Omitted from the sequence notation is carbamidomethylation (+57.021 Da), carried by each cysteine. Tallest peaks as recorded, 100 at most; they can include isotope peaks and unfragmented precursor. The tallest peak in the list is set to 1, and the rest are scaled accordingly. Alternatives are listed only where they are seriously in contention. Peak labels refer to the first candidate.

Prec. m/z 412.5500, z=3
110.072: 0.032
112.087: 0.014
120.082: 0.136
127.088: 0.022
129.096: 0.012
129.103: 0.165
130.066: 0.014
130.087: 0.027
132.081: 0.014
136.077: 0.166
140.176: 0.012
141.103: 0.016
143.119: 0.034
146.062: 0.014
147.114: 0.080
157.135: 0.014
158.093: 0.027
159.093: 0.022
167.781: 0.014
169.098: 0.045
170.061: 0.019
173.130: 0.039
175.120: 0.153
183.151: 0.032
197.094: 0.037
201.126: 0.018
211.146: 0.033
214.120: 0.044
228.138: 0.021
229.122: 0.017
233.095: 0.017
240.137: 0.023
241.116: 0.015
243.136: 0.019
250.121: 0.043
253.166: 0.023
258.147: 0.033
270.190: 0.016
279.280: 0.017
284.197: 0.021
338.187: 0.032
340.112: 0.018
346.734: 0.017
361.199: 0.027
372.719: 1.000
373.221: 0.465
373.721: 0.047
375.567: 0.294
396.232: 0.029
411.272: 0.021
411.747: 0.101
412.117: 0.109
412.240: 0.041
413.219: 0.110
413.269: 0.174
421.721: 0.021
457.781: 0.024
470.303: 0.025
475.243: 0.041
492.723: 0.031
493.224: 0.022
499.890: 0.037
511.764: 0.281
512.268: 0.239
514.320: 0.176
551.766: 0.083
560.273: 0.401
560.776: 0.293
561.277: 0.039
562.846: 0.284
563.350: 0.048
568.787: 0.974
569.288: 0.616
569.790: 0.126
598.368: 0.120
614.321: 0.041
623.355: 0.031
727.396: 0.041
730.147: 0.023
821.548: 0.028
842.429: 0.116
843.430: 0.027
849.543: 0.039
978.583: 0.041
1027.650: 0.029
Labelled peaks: 175.120 y1; 361.199 y2; 475.243 y3; 372.719 y5++; 511.764 y7++; 568.787 y8++; 214.120 b2; 158.093 y1-NH3; 614.321 y4-NH3; 842.429 y6-NH3; 421.721 y6-NH3++; 560.273 y8-NH3++; 197.094 b2-NH3; 112.087 Imm-R-NH3; 136.077 Imm-Y; 159.093 Imm-W; 373.221 y5++ isotope; 373.721 y5++ 2nd isotope; 512.268 y7++ isotope; 560.776 y8-NH3++ isotope; 561.277 y8-NH3++ 2nd isotope; 569.288 y8++ isotope; 569.790 y8++ 2nd isotope; 843.430 y6-NH3 isotope
Sequence: VNYDLRNWR - 0.99
PTMs: none
Calculated monoisotopic mass: 1234.6207 Da
Error: +6.0 ppm
Bonds covered: 6 of 8
Taxon: Homo sapiens

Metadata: Sample source (organism): Homo sapiens. The peptides result from digestion with trypsin. Peptides were fragmented with HCD.